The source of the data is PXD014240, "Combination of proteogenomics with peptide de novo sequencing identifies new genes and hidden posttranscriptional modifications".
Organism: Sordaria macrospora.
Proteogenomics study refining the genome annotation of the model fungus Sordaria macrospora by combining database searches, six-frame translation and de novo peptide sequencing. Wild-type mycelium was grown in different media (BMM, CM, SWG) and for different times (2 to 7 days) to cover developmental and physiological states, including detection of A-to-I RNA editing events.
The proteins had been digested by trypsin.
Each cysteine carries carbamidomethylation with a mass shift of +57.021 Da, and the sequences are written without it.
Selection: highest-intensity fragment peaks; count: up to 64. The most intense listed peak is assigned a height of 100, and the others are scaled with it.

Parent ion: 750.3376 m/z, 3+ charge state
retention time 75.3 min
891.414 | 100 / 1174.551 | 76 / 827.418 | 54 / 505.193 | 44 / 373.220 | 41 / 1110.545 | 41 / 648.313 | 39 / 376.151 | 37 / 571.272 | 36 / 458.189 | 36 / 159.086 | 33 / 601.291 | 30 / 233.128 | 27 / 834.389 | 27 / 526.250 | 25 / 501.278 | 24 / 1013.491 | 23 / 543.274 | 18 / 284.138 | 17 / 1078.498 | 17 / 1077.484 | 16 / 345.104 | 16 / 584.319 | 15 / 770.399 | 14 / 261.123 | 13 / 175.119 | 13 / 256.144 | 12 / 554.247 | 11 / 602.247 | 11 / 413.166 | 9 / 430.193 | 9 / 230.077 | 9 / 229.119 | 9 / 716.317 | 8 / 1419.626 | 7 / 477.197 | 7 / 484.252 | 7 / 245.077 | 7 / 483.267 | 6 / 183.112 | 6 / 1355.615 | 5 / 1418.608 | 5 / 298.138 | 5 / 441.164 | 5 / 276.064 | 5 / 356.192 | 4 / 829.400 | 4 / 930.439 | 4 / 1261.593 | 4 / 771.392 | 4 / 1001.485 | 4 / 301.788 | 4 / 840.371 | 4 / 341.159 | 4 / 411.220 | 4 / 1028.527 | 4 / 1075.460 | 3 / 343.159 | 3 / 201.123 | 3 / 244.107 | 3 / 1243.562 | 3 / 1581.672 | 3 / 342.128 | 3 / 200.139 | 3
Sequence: LDDNLPYDEPWGWM(ox)QPTR
Confidence in the match: 99%
PTMs: oxidation on M14 | Formula: C101H141N25O32S | Theoretical neutral mass: 2247.9895 Da | Precursor error: +0.6 ppm
Fragment ions:
- y7, 891.414
- y9, 1174.551
- y7-CH4SO, 827.418
- int PYDE, 505.193
- y3, 373.220
- y9-CH4SO, 1110.545
- y5, 648.313
- int PYD, 376.151
- b5, 571.272
- b4, 458.189
- int PY-CO, 233.128
- y6, 834.389
- y4, 501.278
- y8-CH4SO, 1013.491
- a5, 543.274
- int PW, 284.138
- y8, 1077.484
- int DDN, 345.104
- y5-CH4SO, 584.319
- y6-CH4SO, 770.399
- int PY, 261.123
- y1, 175.119
- int PW-CO, 256.144
- b5-NH3, 554.247
- int PYDEP, 602.247
- a4, 430.193
- int DN, 230.077
- b2, 229.119
- y4-NH3, 484.252
- int DE, 245.077
- y4-H2O, 483.267
- y11, 1418.608
- b4-NH3, 441.164
- y3-NH3, 356.192
- int PWG, 341.159
- b9, 1075.460
- int DNL, 343.159
- a2, 201.123
- int WG, 244.107
- y12, 1581.672
- int DEP, 342.128